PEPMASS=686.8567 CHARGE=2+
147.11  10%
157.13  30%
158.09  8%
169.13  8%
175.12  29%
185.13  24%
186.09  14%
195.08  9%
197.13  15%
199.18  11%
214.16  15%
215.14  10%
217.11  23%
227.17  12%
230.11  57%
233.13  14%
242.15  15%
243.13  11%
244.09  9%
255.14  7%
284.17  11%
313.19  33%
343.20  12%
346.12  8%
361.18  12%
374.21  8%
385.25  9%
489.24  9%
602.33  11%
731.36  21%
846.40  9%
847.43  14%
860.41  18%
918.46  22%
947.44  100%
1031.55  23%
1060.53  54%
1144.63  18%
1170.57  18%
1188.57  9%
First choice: ALQISEEIQGER (99%)
PTMs: none; Formula: C57H97N17O22; Bond coverage: 9 of 11; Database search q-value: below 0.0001; Residues whose order the peaks leave open: A1-L2, G10-E11
Peak annotations: y1 (175.12); y3 (361.18); y4 (489.24); y5 (602.33); y6 (731.36); y7 (860.41); y8 (947.44); y9 (1060.53); y10 (1188.57); b2 (185.13); b3 (313.19); y1-NH3 (158.09); y10-H2O (1170.57); a2 (157.13); internal-QG (186.09); internal-LQ-CO (214.16); internal-EI-CO (215.14); internal-LQ (242.15); internal-EI (243.13); internal-SEE (346.12)

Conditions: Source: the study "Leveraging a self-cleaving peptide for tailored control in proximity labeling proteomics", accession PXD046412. This sample is of Homo sapiens origin. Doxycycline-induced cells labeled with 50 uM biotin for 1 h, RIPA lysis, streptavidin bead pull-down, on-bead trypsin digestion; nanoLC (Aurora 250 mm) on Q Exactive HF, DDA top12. Sample details: material: cells; extract: streptavidin pull-down of biotinylated proteins. The protein sample was treated with trypsin for digestion. For these measurements the instrument was Q Exactive HF. Note that fragments of known charge are reported as if singly charged.